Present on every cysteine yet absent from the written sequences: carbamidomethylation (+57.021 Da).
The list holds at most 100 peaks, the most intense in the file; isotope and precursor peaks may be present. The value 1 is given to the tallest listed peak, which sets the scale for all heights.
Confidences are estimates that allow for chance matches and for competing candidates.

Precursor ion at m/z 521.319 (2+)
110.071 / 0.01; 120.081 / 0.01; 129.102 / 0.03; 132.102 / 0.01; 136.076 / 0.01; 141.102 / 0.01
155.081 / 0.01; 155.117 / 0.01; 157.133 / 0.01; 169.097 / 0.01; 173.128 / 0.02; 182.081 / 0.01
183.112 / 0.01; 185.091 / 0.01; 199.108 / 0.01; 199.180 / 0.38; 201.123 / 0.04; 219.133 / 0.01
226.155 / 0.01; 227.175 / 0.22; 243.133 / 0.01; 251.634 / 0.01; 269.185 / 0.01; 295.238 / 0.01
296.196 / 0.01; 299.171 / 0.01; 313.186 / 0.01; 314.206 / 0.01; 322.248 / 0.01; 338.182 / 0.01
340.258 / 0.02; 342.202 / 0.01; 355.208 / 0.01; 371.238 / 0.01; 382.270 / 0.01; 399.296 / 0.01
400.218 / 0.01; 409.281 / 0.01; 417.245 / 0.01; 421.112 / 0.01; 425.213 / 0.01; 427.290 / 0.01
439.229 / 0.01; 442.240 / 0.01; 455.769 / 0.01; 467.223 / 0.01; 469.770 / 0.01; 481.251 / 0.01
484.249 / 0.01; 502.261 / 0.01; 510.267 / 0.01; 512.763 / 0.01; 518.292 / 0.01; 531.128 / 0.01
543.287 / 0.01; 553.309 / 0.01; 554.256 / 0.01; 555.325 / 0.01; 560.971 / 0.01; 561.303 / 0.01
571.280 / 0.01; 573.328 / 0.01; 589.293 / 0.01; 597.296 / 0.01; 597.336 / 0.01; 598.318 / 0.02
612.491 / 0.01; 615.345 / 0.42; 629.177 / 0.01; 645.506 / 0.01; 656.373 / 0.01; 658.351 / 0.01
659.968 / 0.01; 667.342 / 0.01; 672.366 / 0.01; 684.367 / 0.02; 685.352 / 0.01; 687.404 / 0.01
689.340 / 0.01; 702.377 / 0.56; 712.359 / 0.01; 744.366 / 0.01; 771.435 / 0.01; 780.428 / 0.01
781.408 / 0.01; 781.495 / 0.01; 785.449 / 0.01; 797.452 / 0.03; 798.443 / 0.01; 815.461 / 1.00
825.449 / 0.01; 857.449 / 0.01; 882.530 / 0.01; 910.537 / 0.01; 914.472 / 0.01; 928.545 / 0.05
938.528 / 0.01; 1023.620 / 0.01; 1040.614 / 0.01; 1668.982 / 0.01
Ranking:
- LILSPTREL (tentative)
- LIISPTREL (speculative)
Mass alone cannot separate the I and L versions.
Neutral mass: 1040.623 Da
Annotation (first sequence): 132.10 y1, 173.13 int(LS-CO), 183.11 int(LS-H2O), 185.09 int(SP), 199.11 int(PT), 199.18 a2, 201.12 int(LS), 227.18 b2, 243.13 y2-H2O, 296.20 int(ILS-H2O), 299.17 y5-H2O^2, 314.21 int(ILS), 322.25 b3-H2O, 340.26 b3, 355.21 int(PTR), 399.30 a4, 400.22 y3-NH3, 409.28 b4-H2O, 417.25 y3, 427.29 b4, 442.24 int(SPTR), 455.77 b8^2, 484.25 int(PTRE), 518.29 y4, 597.34 y5-H2O, 598.32 y5-NH3, 615.35 y5, 684.37 y6-H2O, 685.35 y6-NH3, 702.38 y6, 781.50 b7, 797.45 y7-H2O, 815.46 y7, 910.54 b8, 928.55 y8

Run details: Recorded for this sample: organism: Homo sapiens infected with Mycobacterium bovis BCG; strain: THP-1; material: macrophage-like cells (PMA-differentiated); treatment: infection with BCG-GFP; extract: HLA class I-bound peptides (W6/32 immunoprecipitation); fraction: pooled even HPLC fractions. Protease treatment was omitted before the peptides were measured. MS used: Orbitrap Fusion Lumos.